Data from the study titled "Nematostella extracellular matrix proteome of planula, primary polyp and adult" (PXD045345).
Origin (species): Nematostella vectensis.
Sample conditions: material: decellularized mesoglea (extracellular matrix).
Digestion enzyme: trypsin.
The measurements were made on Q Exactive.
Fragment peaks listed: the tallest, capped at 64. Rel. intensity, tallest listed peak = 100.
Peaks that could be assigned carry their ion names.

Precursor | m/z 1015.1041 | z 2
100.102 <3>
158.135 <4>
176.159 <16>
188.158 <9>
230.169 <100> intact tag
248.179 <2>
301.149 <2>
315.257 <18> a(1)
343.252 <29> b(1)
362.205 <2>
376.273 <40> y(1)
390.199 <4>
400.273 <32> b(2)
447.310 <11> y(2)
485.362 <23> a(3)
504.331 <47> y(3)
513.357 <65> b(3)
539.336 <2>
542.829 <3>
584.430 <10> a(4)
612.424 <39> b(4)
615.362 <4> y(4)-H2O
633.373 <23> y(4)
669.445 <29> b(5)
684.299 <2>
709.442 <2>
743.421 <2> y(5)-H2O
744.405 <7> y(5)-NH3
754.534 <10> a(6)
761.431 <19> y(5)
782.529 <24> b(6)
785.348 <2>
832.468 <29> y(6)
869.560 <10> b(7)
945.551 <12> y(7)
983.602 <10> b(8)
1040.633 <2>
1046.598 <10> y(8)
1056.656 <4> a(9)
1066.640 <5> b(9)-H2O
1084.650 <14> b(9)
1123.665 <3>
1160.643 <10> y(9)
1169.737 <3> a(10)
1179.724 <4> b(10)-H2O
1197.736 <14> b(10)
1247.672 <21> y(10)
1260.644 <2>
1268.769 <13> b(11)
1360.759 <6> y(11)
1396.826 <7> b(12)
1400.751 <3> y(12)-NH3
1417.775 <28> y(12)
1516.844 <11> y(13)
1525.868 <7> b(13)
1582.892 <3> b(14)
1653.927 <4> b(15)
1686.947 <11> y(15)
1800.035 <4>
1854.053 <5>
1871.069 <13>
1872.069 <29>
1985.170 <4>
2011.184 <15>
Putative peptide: (+229.16)-LGLVGLSNTLAQEGAK(+229.16)
How sure: very high, 99%
Mods: a TMT 6/10/11-plex tag on the N-terminus and a TMT 6/10/11-plex tag on K16 | Bonds covered: 15 of 15 | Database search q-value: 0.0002 | Taxon: Nematostella vectensis | Order not shown by the fragments: none